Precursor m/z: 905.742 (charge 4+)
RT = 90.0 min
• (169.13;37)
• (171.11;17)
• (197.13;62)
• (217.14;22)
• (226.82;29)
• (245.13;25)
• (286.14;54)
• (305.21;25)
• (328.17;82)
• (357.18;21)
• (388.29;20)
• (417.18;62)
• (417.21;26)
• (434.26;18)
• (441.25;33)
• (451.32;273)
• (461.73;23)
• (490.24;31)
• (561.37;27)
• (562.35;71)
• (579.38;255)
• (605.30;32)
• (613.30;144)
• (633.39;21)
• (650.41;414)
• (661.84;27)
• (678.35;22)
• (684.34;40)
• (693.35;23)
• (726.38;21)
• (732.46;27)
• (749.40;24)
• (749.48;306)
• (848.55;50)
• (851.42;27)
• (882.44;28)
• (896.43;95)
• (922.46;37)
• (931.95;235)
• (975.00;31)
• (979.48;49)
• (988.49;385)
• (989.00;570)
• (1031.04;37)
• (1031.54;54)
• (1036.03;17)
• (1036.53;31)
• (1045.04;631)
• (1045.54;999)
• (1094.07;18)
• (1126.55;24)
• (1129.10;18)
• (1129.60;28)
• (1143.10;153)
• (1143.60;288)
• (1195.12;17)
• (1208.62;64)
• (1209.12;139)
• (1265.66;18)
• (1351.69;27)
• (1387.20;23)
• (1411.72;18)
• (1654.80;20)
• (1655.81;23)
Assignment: [TMTpro]-EQMSAAGFTLAGADHAIIPVMLGDAVVAQK[TMTpro]
Probability correct: 99%
Competing matches: n/a
PTMs: a TMTpro tag on the N-terminus and a TMTpro tag on K30
Chemical formula: C148[13C]14H265N37[15N]4O47S2
Monoisotopic mass: 3618.9399 Da
Matched intensity: 91%
Bond coverage: 19 of 29
Precursor neutral mass: 3618.939 Da
Order not shown by the fragments: Q2-M3, S4-A5, T9-A11, G12-D14, P19-V20, L22-A25
Identified fragments: internal PV-28 169.13, internal LG 171.11, internal PV 197.13, internal ML-28 217.14, internal ML 245.13, internal LGD 286.14, whole tag 305.21, internal PVM 328.17, internal LGDA 357.18, internal MLGD 417.18, b1 434.26, internal IPVM 441.25, y1 451.32, y2-18 561.37, y2-17 562.35, y2 579.38, internal PVMLGD 613.30, y3-17 633.39, y3 650.41, b3 693.35, y4-17 732.46, y4 749.48, y5 848.55, b5 851.42, b15^2 896.43, b6 922.46, b16^2 931.95, b7 979.48, b17^2 988.49, b17^2+i 989.00, b18-18^2 1036.03, b18-17^2 1036.53, b18^2 1045.04, b18^2+i 1045.54, b8 1126.55, b20^2 1143.10, b20^2+i 1143.60, b21^2 1208.62, b21^2+i 1209.12, b11 1411.72, b14 1654.80, b14+i 1655.81

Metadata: The proteins were cleaved with trypsin. Measured on Orbitrap Fusion Lumos.